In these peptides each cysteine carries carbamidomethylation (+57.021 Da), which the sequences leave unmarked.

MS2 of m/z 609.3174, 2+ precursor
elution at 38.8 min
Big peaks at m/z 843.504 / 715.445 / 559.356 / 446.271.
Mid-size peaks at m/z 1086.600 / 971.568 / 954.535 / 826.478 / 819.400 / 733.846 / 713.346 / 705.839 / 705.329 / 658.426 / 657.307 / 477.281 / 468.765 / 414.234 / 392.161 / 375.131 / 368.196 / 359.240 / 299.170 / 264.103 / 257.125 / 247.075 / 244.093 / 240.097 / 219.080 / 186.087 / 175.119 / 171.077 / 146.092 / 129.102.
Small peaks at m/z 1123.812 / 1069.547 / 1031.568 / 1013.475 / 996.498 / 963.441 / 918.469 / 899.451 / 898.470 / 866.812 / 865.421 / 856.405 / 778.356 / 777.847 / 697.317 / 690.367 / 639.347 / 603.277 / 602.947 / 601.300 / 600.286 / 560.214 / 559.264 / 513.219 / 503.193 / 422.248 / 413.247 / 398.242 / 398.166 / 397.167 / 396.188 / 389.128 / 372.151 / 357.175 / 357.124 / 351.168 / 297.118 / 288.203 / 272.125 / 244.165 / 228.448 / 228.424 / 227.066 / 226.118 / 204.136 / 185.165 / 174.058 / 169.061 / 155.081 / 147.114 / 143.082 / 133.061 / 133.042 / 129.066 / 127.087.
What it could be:
  MDQQGVISAIR, 0.99
Elemental formula: C50H88N16O17S
Mass error: -2.6 ppm
Intensity explained: 59%
Backbone bonds with an ion: 10 of 10
Neutral mass: 1216.620 Da
Peptide ends: one end was not made by the enzyme
Interpreted peaks:
| m/z | ion |
|---|---|
| 715.445 | y7+ |
| 559.356 | y5+ |
| 843.504 | y8+ |
| 446.271 | y4+ |
| 477.281 | y9-H2O++ |
| 186.087 | internal-QG |
| 375.131 | b3+ |
| 175.119 | y1+ |
| 658.426 | y6+ |
| 1086.600 | y10+ |
| 247.075 | b2+ |
| 971.568 | y9+ |
| 826.478 | y8-NH3+ |
| 359.240 | y3+ |
| 244.093 | internal-DQ |
| 954.535 | y9-NH3+ |
| 257.125 | internal-QQ |
| 219.080 | a2+ |
| 503.193 | b4+ |
| 560.214 | b5+ |
| 372.151 | internal-DQQ |
| 288.203 | y2+ |
| 413.247 | y8-H2O++ |
| 357.124 | b3-H2O+ |
| 398.242 | internal-QGVI |

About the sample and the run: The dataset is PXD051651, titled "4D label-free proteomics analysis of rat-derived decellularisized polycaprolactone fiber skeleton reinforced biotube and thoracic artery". Sample from Rattus norvegicus. Conditions of this sample: material: decellularized polycaprolactone fiber reinforced biotube. Digestion: trypsin. Measured on Orbitrap Fusion (HCD).